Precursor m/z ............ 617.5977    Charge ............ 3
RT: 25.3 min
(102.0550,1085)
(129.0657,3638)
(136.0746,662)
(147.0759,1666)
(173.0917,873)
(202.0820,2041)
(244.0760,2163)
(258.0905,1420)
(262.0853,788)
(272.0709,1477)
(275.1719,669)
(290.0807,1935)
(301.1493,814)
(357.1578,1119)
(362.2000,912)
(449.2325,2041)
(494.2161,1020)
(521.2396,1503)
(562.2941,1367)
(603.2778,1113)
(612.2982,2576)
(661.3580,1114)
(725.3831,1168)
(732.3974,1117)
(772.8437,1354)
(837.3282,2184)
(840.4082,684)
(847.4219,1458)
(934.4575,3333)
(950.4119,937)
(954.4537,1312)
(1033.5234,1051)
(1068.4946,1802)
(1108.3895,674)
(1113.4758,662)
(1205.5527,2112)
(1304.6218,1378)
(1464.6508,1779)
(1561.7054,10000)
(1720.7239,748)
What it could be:
1. EC(cam)PC(cam)VHNNDLYSSGAK (very high)
Modifications: carbamidomethylation on C2 and carbamidomethylation on C4 | Chemical formula: C75H115N23O28S2 | Calculated monoisotopic mass: 1849.7723 Da | Precursor error: -0.6 ppm | Matched intensity: 69% | Bond coverage: 12 of 15 | Species: Homo sapiens
Ions assigned: {"102.0550": "a1", "129.0657": "int. GA", "136.0746": "imm(Y)", "173.0917": "y4-NH3^2", "258.0905": "int. C(cam)P", "262.0853": "a2", "272.0709": "b2-H2O", "275.1719": "y3", "290.0807": "b2", "357.1578": "int. PC(cam)V", "362.2000": "y4", "449.2325": "y5", "494.2161": "int. PC(cam)VH", "521.2396": "y14^3", "603.2778": "y11^2", "612.2982": "y6", "725.3831": "y7", "772.8437": "y14-NH3^2", "840.4082": "y8", "954.4537": "y9", "1068.4946": "y10", "1108.3895": "b9-H2O", "1205.5527": "y11", "1304.6218": "y12", "1464.6508": "y13", "1561.7054": "y14"}

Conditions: Organisms in this study: Homo sapiens and Trypanosoma cruzi cruzi. The peptides come from proteins digested with trypsin. Spectra were acquired on TripleTOF 6600.